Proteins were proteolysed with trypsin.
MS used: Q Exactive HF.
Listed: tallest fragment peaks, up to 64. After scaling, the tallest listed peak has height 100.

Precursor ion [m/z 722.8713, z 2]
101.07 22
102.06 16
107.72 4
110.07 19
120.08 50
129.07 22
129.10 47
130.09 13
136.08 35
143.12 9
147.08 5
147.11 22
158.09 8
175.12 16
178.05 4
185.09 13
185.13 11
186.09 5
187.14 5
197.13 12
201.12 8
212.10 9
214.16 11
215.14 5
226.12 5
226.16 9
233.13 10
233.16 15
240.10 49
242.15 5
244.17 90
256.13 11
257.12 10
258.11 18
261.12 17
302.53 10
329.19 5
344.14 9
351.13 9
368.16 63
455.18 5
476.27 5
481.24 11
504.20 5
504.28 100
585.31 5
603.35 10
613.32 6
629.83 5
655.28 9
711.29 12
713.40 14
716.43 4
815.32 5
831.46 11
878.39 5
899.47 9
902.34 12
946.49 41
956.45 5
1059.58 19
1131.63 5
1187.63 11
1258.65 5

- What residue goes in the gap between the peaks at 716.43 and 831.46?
  Between the peaks lies a gap of 115.03, matching aspartate (D), for which the residue mass is 115.03.

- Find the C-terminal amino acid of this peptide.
  The residue is lysine (K).

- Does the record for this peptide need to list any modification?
  None to report.

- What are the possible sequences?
  EQQIDDLVPYPK (prob. 0.99)

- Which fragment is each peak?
  101.07: immonium Q, 102.06: a1, 129.10: y1-H2O, 130.09: y1-NH3, 136.08: immonium Y, 147.11: y1, 197.13: int VP, 214.16: int QI-CO, 226.16: y2-H2O, 233.13: int PY-CO, 240.10: b2-H2O, 242.15: int QI, 244.17: y2, 257.12: int QQ, 258.11: b2, 261.12: int PY, 344.14: int IDD, 368.16: b3-H2O, 481.24: b4-H2O, 504.28: y4, 585.31: y10-H2O(2+), 603.35: y5, 711.29: b6-H2O, 716.43: y6, 831.46: y7, 946.49: y8, 1059.58: y9, 1187.63: y10